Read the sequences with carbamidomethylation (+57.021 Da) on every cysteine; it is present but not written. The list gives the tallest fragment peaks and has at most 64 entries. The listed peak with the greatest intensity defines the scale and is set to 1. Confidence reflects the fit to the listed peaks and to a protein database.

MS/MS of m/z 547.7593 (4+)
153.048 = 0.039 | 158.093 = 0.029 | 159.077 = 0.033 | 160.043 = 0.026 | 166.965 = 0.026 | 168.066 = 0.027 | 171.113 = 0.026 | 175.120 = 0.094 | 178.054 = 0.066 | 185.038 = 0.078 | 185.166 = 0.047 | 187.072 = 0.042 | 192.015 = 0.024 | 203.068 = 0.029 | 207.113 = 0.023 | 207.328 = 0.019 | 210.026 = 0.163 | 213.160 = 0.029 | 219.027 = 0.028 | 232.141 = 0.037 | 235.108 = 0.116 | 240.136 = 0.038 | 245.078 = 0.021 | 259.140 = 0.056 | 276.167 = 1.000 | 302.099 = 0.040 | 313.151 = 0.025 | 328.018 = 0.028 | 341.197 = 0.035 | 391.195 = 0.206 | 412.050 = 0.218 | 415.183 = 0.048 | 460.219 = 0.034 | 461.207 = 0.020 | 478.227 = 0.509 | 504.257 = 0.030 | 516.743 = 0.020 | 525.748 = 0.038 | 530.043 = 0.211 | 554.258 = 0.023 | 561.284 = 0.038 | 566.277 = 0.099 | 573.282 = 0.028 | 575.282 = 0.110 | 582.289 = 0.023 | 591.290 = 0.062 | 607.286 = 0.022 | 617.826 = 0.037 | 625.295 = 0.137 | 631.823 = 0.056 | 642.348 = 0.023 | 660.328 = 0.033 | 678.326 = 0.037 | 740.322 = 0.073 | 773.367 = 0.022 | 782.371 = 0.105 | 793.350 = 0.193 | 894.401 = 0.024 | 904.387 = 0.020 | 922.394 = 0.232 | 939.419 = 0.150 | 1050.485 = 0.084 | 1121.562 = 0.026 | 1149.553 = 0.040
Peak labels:
  158.093 y1-NH3
  159.077 int GE-CO
  171.113 int LG
  175.120 y1
  185.166 int VL-CO
  187.072 int GE
  203.068 int SD
  207.113 int FS-CO
  213.160 int VL
  235.108 int FS
  245.078 int DE
  259.140 y2-NH3
  276.167 y2
  302.099 int GED
  313.151 y5^2+
  341.197 b3
  391.195 y3
  415.183 int LGED
  460.219 y4-H2O
  478.227 y4
  504.257 b4
  516.743 b9-H2O^2+
  525.748 b9^2+
  566.277 b10-H2O^2+
  573.282 b5-H2O
  575.282 b10^2+
  591.290 b5
  607.286 y5-H2O
  625.295 y5
  631.823 b11^2+
  660.328 b12^2+
  678.326 b6
  740.322 y6
  773.367 b14-H2O^2+
  782.371 b14^2+
  793.350 b7
  894.401 a8
  904.387 b8-H2O
  922.394 b8
  1050.485 b9
  1121.562 a10
  1149.553 b10
Matches: {"SPRYSSDEKVLGEDFSDTR": 0.99}
Mods: none
Elemental formula: C92H142N26O36
Mass error: +0.0 ppm
Bond coverage: 16 of 18
Residues whose order the peaks leave open: S1-R3

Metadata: Digestion: trypsin. Fragmentation was carried out by HCD, with Q Exactive HF as the instrument.